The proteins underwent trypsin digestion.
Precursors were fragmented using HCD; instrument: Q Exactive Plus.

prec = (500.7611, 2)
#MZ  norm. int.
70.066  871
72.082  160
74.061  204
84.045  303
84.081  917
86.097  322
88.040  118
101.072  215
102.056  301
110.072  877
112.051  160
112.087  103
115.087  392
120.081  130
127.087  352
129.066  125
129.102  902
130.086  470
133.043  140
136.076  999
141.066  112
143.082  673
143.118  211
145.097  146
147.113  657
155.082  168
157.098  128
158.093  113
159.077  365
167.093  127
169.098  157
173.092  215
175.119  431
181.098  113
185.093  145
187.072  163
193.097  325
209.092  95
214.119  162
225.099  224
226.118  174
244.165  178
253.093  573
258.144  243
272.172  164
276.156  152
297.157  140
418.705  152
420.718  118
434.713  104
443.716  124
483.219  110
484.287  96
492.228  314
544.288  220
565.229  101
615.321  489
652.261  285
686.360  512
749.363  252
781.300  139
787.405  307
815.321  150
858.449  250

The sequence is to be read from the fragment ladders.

The precursor ion (m/z 500.7611, charge 2+) has a neutral mass of 999.508 Da.

Reading from the C-terminal end, the y series starts at water plus a proton (19.018):
y1 175.119: +156.101 = R
y2 272.172: +97.053 = P
y(n) 544.288: +272.116 = a gap, not read here
y(n) 615.321: +71.033 = A
y(n) 686.360: +71.039 = A
y(n) 787.405: +101.045 = T
y(n) 858.449: +71.044 = A
Spacing between the final y ion and MH+: 142.07 = perhaps A + A

In the b series, reading runs from the N-terminus and begins at a proton (1.007):
b2 143.082: +142.075 = perhaps A + A
b3 214.119: +71.037 = A

From these steps alone: [142.075 Da]ATAA[272.116 Da]PR.

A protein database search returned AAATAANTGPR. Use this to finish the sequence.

AA weighs 142.074, for the gap of 142.075.
NTG weighs 272.112, for the gap of 272.116.
The peptide's calculated mass is 999.510 Da.

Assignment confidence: 0.99
Explained peaks: 70.07 -> imm(P); 143.08 -> b2; 686.36 -> y7; 615.32 -> y6; 175.12 -> y1; 115.09 -> a2; 787.41 -> y8; 858.45 -> y9; 544.29 -> y5; 74.06 -> imm(T); 272.17 -> y2; 214.12 -> b3; 297.16 -> b4-18; 420.72 -> y9-18^2; 158.09 -> y1-17; 112.09 -> imm(R-17)